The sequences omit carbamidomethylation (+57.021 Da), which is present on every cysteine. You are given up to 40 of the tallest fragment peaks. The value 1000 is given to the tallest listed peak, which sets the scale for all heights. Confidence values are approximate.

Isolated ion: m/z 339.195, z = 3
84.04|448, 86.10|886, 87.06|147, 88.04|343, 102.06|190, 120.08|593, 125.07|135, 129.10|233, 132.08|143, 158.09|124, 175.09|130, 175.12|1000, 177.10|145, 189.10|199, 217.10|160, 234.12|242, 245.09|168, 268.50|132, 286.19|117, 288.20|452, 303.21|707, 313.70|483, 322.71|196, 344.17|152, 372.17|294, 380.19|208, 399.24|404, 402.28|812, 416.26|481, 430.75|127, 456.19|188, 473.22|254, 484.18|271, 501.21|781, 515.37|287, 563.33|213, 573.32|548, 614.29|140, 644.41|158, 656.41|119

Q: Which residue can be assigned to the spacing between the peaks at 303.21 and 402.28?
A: The interval measures 99.07 and matches valine (V), residue mass 99.07.

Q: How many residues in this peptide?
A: Length: 8 residues.

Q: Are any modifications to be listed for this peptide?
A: Yes. To be listed: acetylation on the N-terminus.

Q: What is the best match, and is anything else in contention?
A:
#1 (+42.01)-LSEEIVRK (probable, 90%)

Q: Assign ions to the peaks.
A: [(303.21, "y2"), (402.28, "y3"), (515.37, "y4"), (644.41, "y5"), (322.71, "y5^2"), (129.10, "y1-18"), (286.19, "y2-17"), (313.70, "y5-18^2"), (84.04, "imm E-18"), (86.10, "imm L/I"), (102.06, "imm E")]

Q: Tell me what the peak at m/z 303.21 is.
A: The signal at m/z 303.21 corresponds to y2, namely the last 2 residues (RK), charge 1+.

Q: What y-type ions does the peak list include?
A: y2, y3, y4 and y5.